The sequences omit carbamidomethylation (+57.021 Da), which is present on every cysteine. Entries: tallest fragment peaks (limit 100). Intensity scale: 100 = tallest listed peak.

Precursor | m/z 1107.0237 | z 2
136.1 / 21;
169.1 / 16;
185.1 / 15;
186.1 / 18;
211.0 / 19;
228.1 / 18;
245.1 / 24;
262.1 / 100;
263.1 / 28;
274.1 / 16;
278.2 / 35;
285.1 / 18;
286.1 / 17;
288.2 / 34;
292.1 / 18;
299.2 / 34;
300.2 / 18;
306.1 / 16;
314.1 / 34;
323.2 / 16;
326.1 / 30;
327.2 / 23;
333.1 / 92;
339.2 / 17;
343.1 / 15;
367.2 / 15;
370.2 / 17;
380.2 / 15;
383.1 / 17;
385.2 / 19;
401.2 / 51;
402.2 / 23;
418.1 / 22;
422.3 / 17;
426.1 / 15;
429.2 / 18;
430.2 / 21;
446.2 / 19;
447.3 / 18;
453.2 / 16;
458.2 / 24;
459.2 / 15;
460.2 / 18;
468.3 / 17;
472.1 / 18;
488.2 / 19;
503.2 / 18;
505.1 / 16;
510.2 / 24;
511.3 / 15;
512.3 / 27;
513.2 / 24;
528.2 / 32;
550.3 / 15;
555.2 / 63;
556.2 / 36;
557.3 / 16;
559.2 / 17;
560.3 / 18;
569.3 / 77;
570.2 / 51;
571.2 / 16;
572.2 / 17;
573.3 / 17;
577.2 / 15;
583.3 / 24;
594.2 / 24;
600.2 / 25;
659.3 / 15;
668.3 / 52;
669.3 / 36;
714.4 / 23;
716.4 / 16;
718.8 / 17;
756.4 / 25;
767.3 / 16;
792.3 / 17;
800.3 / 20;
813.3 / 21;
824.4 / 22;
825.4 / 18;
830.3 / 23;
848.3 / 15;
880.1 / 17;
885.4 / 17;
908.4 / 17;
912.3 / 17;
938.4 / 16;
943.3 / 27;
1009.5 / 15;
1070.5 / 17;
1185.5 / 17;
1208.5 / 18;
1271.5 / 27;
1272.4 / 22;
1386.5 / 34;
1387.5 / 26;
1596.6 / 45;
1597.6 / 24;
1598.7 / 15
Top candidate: FNALGNPLDSDMNGVVGSFMK (firm, 99%)
Elemental formula: C96H149N25O31S2
Calculated monoisotopic mass: 2212.0293 Da
Mass error: +1.6 ppm
Explained intensity: 32%
Bonds covered: 15 of 20
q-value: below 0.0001
Protein match: Stress protein (Tery_5053, Q10UW4)
Taxon: Trichodesmium erythraeum
Measured neutral mass: 2212.033 Da
Annotated peaks: y2 278.2, y4 512.3, y5 569.3, y6 668.3, y7 767.3, y8 824.4, y9 938.4, y12 1271.5, y13 1386.5, y15 1596.6, b2 262.1, b3 333.1, b4 446.2, b5 503.2, b7 714.4, b2-NH3 245.1, b4-NH3 429.2, b6-NH3 600.2, a4 418.1, y12 isotope 1272.4, y13 isotope 1387.5, y15 isotope 1597.6

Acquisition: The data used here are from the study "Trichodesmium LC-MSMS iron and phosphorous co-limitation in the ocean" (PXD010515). The sample is from Trichodesmium erythraeum IMS101. Recorded for this sample: strain: IMS101. The peptides come from proteins digested with trypsin. Measurements were performed with Orbitrap Fusion as the instrument. Fragment masses are of low resolution, good to about 0.5 m/z.